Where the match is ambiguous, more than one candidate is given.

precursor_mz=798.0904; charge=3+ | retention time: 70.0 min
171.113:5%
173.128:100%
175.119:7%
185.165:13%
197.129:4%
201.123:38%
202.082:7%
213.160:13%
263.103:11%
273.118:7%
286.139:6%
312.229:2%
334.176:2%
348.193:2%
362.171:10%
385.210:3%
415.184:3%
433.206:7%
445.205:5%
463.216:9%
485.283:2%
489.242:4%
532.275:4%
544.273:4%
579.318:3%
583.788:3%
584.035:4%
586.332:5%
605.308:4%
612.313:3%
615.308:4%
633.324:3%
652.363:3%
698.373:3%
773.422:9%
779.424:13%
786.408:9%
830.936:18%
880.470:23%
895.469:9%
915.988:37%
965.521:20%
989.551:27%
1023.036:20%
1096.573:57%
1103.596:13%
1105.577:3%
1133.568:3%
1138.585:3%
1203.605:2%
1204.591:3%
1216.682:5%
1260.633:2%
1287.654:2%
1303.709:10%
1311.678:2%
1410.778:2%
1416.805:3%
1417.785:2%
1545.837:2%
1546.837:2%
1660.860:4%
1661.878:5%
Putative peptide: TVFDVAVDELSLNPGKQRFEK
Confidence in the match: 99%
Calculated monoisotopic mass: 2391.2434 Da; Precursor mass error: +2.5 ppm; Bonds covered: 12 of 20; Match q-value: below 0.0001; Measured neutral mass: 2391.249 Da
Assigned peaks:
173.128	a2
1096.573	y19++
201.123	b2
915.988	y16++
989.551	y8
880.470	y15++
1023.036	y18++
965.521	y17++
830.936	y14++
1103.596	y9
263.103	int(FD)
1303.709	y11
362.171	int(VFD)
773.422	y13++
463.216	b4
433.206	int(FDVA)
286.139	int(DVA)
171.113	int(VA)
1216.682	y10
445.205	b4-H2O
615.308	b6-H2O
1660.860	y14
544.273	b5-H2O
652.363	y11++
1416.805	y12
415.184	int(AVDE)
633.324	b6
385.210	int(DVAV)
348.193	b3
1546.837	y13 isotope
1545.837	y13

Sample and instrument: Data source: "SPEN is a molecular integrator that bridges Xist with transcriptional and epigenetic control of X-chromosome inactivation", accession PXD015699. Sample species: Mus musculus. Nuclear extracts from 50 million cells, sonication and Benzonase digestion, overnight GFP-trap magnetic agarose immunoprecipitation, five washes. Sample details: material: nuclear extract; extract: GFP-trap immunoprecipitate. The sample was digested using trypsin. Data were collected with HCD fragmentation on Q Exactive HF-X.